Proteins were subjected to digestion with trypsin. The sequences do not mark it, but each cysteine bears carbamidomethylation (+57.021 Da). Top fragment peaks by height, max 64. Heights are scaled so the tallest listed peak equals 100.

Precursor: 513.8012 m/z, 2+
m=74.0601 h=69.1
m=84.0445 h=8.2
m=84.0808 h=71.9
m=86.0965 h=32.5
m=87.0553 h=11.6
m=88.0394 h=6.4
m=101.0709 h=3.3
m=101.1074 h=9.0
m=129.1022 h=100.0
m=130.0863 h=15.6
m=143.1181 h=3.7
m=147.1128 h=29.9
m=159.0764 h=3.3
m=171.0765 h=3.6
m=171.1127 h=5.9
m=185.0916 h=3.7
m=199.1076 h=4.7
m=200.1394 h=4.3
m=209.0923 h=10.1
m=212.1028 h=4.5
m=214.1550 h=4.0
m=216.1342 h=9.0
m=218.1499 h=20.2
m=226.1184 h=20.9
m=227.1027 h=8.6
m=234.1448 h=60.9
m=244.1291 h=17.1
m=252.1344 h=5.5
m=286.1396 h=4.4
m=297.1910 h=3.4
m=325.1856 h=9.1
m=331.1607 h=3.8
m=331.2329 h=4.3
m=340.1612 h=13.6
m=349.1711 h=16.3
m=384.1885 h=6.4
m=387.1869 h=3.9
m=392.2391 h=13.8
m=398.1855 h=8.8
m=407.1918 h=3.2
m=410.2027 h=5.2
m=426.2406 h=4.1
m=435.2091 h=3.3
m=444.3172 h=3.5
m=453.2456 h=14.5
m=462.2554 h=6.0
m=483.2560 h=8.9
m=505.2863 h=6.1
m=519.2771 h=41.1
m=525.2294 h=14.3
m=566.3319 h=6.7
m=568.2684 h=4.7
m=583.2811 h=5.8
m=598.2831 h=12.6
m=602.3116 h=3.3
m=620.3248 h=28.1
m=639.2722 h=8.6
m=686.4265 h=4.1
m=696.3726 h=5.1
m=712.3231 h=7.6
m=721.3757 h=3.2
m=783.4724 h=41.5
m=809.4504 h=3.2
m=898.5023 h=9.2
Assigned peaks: y1 147.11; y2 218.15; y3 331.23; y4 444.32; y6 686.43; y7 783.47; y7 2+ 392.24; y8 898.50; b2 244.13; b5 583.28; b6 696.37; b7 809.45; y1-H2O 129.10; y1-NH3 130.09; y2-H2O 200.14; b2-H2O 226.12; b2-NH3 227.10; a1 101.11; a2 216.13; p-NH3 2+ 505.29; int. PNQ 340.16; int. PNQL 453.25; int. PNQLI 566.33; immonium Q-NH3 84.04; immonium K-NH3 84.08; immonium L/I 86.10; immonium N 87.06; immonium D 88.04; immonium Q 101.07
Interpretation: KDPNQLIAK, probability 0.99
Explained intensity: 56%; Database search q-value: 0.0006